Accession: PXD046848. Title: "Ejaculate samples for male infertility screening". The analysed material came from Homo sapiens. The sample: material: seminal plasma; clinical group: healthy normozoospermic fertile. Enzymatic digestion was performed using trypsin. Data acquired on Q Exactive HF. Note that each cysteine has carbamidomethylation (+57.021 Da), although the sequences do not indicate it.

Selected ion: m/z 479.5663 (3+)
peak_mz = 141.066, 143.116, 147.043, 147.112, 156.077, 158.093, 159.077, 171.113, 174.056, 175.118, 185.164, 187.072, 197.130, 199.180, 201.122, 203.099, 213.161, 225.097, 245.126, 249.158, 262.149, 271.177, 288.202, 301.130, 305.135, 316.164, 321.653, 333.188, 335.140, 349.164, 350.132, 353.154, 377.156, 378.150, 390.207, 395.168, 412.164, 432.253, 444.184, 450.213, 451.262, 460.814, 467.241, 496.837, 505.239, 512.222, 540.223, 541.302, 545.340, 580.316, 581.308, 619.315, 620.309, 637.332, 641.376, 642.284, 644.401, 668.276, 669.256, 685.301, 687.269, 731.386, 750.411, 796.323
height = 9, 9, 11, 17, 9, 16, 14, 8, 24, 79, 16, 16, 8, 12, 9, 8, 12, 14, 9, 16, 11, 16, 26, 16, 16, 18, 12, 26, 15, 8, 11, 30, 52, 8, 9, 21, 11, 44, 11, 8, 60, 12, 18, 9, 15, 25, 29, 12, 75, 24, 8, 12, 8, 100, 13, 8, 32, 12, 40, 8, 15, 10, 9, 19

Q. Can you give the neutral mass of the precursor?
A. Using (m/z − 1.00728) × 3, the mass is 1435.677 Da.

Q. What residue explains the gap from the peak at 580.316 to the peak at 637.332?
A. Gap of 57.016 observed, consistent with residue mass 57.021 for glycine (G).

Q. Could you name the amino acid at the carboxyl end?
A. Arginine (R)

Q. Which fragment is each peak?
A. y(1) at 175.118, y(2) at 288.202, y(3) at 451.262, y(4) at 580.316, y(5) at 637.332, y(6) at 750.411, b(3) at 395.168, b(5) at 687.269, y(1)-NH3 at 158.093, y(2)-NH3 at 271.177, y(5)-H2O at 619.315, y(5)-NH3 at 620.309, b(3)-H2O at 377.156, b(4)-H2O at 540.223, b(5)-H2O at 669.256, b(5)-H2O^2+ at 335.140, internal LG-CO at 143.116, internal GE-CO at 159.077, internal LG at 171.113, internal GE at 187.072, internal HY at 301.130, internal GEY at 350.132

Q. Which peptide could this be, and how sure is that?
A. EQHYELGEYIR
Confidence in the match: firm, 99%